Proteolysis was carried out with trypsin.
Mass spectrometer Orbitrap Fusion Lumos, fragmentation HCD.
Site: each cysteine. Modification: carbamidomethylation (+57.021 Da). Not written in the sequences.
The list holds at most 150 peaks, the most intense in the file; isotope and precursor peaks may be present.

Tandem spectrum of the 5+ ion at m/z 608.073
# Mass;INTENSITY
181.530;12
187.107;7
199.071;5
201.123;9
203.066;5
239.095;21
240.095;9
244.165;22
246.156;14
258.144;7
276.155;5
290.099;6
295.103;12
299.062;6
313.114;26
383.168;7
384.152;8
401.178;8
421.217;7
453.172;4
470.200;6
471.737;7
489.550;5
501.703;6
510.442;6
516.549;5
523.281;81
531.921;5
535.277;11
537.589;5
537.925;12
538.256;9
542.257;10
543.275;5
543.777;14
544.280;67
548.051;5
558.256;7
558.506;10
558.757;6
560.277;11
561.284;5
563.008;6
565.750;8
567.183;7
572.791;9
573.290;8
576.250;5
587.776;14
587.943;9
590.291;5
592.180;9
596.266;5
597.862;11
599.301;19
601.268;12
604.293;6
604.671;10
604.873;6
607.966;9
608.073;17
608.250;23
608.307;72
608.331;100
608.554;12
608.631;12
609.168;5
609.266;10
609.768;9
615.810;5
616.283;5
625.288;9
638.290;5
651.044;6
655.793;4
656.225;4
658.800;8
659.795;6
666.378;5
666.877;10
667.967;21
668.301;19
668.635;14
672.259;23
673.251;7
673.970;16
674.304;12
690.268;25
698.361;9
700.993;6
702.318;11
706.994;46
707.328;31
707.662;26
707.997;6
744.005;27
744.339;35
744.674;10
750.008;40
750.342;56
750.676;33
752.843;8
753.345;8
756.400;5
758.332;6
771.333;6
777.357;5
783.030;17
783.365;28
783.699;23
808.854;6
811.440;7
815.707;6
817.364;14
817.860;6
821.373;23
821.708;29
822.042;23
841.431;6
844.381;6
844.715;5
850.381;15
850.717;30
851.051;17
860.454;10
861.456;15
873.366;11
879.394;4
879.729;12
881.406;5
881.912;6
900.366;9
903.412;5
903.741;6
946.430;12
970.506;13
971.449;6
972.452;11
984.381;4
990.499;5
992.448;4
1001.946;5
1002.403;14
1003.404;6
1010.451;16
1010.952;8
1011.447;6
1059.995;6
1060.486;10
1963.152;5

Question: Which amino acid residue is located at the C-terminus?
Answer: K, that is, lysine.

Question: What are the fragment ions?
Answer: [(199.071, "b2-NH3+"), (258.144, "y2-H2O+"), (276.155, "y2+"), (290.099, "int(SSD)"), (313.114, "b3-NH3+"), (383.168, "b4-H2O+"), (384.152, "b4-NH3+"), (401.178, "b4+"), (470.200, "b5-H2O+"), (501.703, "y8++"), (542.257, "y4+"), (565.750, "y9++"), (587.943, "y15+++"), (604.671, "precursor-NH3^5"), (604.873, "precursor-NH3^5 isotope"), (608.073, "precursor^5"), (658.800, "y11++"), (672.259, "b7-H2O+"), (673.970, "y17+++"), (674.304, "y17+++ isotope"), (690.268, "b7+"), (702.318, "b13++"), (706.994, "y18+++"), (707.328, "y18+++ isotope"), (707.662, "y18+++ 2nd isotope"), (707.997, "y18+++ 3rd isotope"), (750.008, "y19+++"), (750.342, "y19+++ isotope"), (750.676, "y19+++ 2nd isotope"), (752.843, "y13++"), (753.345, "y13++ isotope"), (758.332, "y6+"), (771.333, "b8-H2O+"), (783.030, "y20+++"), (783.365, "y20+++ isotope"), (783.699, "y20+++ 2nd isotope"), (808.854, "b15-NH3++"), (817.364, "b15++"), (817.860, "b15++ isotope"), (821.373, "y21+++"), (821.708, "y21+++ isotope"), (822.042, "y21+++ 2nd isotope"), (850.381, "y22+++"), (850.717, "y22+++ isotope"), (851.051, "y22+++ 2nd isotope"), (873.366, "y7+"), (879.394, "y23+++"), (879.729, "y23+++ isotope"), (881.406, "y15++"), (881.912, "y15++ isotope"), (900.366, "b9-H2O+"), (984.381, "y8-H2O+"), (1001.946, "y17-NH3++"), (1002.403, "y8+"), (1003.404, "y8+ isotope"), (1010.451, "y17++"), (1010.952, "y17++ isotope"), (1011.447, "y17++ 2nd isotope"), (1059.995, "y18++")]

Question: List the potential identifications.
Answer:
1. QSNASSDVEVEEKETSVSKEDTDHEEK (99%)